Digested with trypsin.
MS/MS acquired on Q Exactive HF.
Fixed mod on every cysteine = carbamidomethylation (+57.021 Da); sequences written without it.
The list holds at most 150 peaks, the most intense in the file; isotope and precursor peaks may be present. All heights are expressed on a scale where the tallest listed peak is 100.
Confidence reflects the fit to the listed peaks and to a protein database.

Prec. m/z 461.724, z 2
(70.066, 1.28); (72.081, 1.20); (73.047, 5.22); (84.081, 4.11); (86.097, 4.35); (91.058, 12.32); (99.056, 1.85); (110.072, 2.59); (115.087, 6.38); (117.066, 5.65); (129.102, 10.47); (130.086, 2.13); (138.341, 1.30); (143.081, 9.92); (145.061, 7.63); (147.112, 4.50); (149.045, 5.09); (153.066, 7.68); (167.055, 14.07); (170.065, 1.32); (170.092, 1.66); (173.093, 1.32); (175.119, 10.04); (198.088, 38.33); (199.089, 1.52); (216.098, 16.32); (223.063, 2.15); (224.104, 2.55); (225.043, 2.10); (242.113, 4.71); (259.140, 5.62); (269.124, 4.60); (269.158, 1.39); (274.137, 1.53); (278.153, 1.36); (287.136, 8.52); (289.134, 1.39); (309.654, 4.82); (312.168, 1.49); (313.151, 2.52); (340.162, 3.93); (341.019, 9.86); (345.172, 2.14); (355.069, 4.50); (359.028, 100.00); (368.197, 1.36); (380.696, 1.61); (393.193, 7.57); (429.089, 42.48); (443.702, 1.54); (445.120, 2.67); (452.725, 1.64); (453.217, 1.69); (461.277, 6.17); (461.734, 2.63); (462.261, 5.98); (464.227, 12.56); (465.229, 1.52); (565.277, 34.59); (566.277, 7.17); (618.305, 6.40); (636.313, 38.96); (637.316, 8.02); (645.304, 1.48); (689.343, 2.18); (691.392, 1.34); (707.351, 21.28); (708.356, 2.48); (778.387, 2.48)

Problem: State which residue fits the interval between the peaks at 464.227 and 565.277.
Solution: For a gap of 101.050, the match is threonine (T), with residue mass 101.048.

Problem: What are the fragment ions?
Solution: y(1) 175.12 | y(3) 393.19 | y(4) 464.23 | y(5) 565.28 | y(6) 636.31 | y(7) 707.35 | y(8) 778.39 | b(2) 145.06 | b(3) 216.10 | b(4) 287.14 | y(2)-NH3 289.13 | y(5)-H2O++ 274.14 | y(6)-H2O 618.31 | y(6)-H2O++ 309.65 | y(7)-H2O 689.34 | y(7)-H2O++ 345.17 | y(8)-H2O++ 380.70 | b(3)-H2O 198.09 | b(4)-H2O 269.12 | b(5)-H2O 340.16 | a(2) 117.07 | a(4) 259.14 | int AA-CO 115.09 | int AA 143.08 | int AT 173.09 | b(3)-H2O 13C 199.09 | y(4) 13C 465.23 | y(5) 13C 566.28 | y(6) 13C 637.32 | y(7) 13C 708.36

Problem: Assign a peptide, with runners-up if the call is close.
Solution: GSAAATASMR
P(correct): 99%

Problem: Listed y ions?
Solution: y1, y3, y4, y5, y6, y7 and y8.

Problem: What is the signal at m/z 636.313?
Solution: m/z 636.313 is due to y(6), that is, the last 6 residues (ATASMR), charge 1+.

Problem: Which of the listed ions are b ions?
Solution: b2, b3 and b4.